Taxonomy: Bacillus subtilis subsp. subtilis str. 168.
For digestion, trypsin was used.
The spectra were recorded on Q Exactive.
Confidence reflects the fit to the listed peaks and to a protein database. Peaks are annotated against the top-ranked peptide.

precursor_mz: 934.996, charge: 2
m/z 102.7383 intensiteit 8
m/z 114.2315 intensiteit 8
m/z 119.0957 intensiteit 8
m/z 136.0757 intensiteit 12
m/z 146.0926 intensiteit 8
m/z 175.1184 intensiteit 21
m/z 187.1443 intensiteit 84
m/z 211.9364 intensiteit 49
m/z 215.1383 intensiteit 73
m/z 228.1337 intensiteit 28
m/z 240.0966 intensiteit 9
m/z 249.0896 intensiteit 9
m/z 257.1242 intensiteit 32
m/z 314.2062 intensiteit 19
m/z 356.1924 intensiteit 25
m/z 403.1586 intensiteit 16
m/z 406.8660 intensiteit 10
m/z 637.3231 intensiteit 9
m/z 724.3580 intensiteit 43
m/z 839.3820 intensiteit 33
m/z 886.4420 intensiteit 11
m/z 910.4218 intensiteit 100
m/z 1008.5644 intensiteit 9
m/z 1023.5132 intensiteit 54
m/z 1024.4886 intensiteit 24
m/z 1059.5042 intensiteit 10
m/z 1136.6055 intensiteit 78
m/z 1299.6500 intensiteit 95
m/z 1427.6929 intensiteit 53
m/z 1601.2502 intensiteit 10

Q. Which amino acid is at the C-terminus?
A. R (arginine).

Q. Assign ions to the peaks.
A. 175.1184 [y1] | 637.3231 [y5] | 724.3580 [y6] | 839.3820 [y7] | 910.4218 [y8] | 1023.5132 [y9] | 1299.6500 [y11] | 1427.6929 [y12] | 215.1383 [b2] | 314.2062 [b3] | 187.1443 [a2] | 228.1337 [int. VQ] | 257.1242 [int. QQ] | 356.1924 [int. VQQ] | 136.0757 [Y immonium]

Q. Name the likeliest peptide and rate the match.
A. TLVQQYLLADSGELYR
Conf.: very strong

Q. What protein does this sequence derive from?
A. Putative RNase YutE (yutE, O32126), residues 98 to 113.